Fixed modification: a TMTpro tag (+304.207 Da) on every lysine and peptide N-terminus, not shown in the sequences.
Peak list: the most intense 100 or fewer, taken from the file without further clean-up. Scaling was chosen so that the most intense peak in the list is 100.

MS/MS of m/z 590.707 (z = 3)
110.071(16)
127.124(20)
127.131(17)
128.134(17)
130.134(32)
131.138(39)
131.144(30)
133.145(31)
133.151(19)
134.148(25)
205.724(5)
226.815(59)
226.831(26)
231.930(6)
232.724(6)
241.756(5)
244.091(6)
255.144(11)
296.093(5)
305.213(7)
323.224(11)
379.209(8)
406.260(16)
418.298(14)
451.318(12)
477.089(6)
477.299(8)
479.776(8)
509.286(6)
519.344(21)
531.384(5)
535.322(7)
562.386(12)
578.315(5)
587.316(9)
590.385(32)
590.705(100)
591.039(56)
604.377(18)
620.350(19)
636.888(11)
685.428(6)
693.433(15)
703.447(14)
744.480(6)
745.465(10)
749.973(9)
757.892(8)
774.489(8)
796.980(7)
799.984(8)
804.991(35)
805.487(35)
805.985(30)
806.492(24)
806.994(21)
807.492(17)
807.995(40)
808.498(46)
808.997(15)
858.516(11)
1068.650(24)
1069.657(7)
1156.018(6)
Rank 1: IQRPINFVLLPR
Reliability: 0.99
Modifications: only the fixed ones; Molecular formula: C77[13C]7H141N21[15N]2O18; Bonds covered: 7 of 11; Source protein: Solute-binding protein family 3/N-terminal domain-containing protein (Bd0668, Q6MQ19); Taxon: Bdellovibrio bacteriovorus; Observed mass: 1769.099 Da; Order not fixed by the main ion series: Q2-R3, P4-I5, F7-V8, P11-R12
Explained peaks: 127.12 reporter ion; 127.13 reporter ion; 128.13 reporter ion; 130.13 reporter ion; 131.14 reporter ion; 131.14 reporter ion; 133.15 reporter ion; 133.15 reporter ion; 134.15 reporter ion; 255.14 y(2)-NH3; 305.21 cleaved tag; 418.30 b(1); 590.71 precursor^3+; 591.04 precursor^3+ iso1; 636.89 b(8)^2+; 685.43 b(3)-NH3; 693.43 b(9)^2+; 744.48 y(6); 749.97 b(10)^2+; 858.52 y(7); 1068.65 y(9); 1069.66 y(9) iso1

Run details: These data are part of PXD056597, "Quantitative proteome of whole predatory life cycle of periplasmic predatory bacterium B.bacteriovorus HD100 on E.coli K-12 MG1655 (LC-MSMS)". Material from Bdellovibrio bacteriovorus HD100 was analysed. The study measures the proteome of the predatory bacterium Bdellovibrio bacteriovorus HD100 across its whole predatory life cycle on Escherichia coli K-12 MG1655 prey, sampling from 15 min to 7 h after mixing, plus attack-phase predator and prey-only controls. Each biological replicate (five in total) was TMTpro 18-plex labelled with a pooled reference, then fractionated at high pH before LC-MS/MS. Experimental condition: strain: HD100 and K-12 MG1655; material: cell pellet; genotype: wild type; medium: Ca/HEPES buffer. Protease: trypsin. Instrument: Orbitrap Fusion Lumos.